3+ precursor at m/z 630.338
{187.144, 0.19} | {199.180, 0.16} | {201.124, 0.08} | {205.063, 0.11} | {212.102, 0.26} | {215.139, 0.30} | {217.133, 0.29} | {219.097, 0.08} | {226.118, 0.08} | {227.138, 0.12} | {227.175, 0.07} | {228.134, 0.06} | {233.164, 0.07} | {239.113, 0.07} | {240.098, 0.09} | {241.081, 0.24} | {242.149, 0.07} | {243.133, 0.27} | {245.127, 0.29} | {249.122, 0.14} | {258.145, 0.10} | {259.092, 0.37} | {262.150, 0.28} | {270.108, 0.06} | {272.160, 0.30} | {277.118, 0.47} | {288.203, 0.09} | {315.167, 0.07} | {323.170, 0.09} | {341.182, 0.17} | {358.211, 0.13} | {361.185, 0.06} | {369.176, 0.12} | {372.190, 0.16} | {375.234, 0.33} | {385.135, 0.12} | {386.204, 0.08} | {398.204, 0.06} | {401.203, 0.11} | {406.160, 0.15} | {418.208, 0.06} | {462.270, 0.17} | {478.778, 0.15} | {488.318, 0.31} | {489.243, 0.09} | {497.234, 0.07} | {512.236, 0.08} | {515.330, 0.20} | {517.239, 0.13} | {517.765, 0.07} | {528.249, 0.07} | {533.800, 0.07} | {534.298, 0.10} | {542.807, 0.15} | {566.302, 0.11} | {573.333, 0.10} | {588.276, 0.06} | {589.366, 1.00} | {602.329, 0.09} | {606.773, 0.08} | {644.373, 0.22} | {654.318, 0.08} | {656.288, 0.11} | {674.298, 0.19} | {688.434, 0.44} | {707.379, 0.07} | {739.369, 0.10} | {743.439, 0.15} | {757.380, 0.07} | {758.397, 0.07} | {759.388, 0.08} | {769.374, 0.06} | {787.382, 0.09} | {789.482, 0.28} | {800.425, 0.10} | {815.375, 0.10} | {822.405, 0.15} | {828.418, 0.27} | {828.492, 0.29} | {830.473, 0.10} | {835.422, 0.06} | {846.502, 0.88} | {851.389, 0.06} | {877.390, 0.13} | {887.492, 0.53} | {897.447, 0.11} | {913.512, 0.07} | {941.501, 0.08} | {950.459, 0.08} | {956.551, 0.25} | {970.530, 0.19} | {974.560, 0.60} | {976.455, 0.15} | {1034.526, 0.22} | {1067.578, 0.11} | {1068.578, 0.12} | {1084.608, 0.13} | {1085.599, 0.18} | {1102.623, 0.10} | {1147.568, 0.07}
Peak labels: 187.144 internal TL-CO, 199.180 internal LL-CO, 201.124 internal TV, 215.139 internal TL, 227.175 internal LL, 241.081 internal EE-H2O, 242.149 internal LQ, 243.133 internal LE, 245.127 y2-NH3, 258.145 internal SGL, 259.092 internal EE, 262.150 y2, 272.160 b3, 358.211 y3-NH3, 375.234 y3, 386.204 internal SGLQ, 401.203 b4, 478.778 y9-H2O(2+), 488.318 y4, 512.236 b5-H2O, 542.807 y10-H2O(2+), 589.366 y5, 656.288 b7-H2O, 674.298 b7, 688.434 y6, 759.388 a8, 769.374 b8-H2O, 787.382 b8, 789.482 y7, 800.425 y15-H2O(2+), 828.492 y8-H2O, 846.502 y8, 956.551 y9-H2O, 974.560 y9, 1084.608 y10-H2O, 1085.599 y10-NH3, 1102.623 y10
Suggested sequence: SALEESGLQQGTVTLLSR
Estimated probability: 99%
Theoretical neutral mass: 1887.9902 Da
Matched intensity: 53%
Backbone bonds with an ion: 12 of 17
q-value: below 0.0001
From protein: Secondary thiamine-phosphate synthase enzyme (CT0339, Q8KFI7)
Position in protein: 27-44
Protein's organism: Chlorobaculum tepidum
Observed mass: 1887.992 Da
Order taken from the database: S1-L3, E5-G7, S17-R18

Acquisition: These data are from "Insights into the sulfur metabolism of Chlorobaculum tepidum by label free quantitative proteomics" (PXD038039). Source species: Chlorobaculum tepidum TLS. Recorded for this sample: material: whole cell lysate; time: 40 hours post incubation. The peptides come from proteins digested with trypsin. Tandem mass spectra were obtained by HCD.